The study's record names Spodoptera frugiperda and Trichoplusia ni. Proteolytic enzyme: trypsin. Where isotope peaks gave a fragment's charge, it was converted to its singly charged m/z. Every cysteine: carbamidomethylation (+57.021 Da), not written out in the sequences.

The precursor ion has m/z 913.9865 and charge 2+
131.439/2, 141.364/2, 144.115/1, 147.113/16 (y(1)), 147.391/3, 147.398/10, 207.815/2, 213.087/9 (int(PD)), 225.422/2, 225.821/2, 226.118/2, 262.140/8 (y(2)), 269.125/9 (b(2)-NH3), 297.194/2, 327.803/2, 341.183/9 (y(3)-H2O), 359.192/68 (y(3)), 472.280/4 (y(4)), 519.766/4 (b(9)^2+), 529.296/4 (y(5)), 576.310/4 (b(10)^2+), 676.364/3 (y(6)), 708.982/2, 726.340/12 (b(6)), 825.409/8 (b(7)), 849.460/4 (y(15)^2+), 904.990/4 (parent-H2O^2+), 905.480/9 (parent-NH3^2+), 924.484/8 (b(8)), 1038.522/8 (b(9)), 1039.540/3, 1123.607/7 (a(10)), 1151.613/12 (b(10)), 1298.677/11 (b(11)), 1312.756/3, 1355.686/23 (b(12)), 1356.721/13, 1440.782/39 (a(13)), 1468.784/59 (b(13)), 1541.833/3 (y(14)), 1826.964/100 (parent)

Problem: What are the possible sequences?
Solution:
1. ERPVEDVVNLFGLPDK, 99%

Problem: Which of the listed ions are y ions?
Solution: y1, y2, y3, y4, y5, y6, y14 and y15.

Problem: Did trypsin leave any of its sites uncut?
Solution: No missed cleavages.

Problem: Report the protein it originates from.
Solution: Large ribosomal subunit protein uL29m (LOC113502576, A0A7E5WGZ5, Trichoplusia ni), residues 138 to 153 (not unique: other genes encoding it, 1).

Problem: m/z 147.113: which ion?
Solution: The ion y(1) accounts for m/z 147.113: the last residue (K), charge 1+.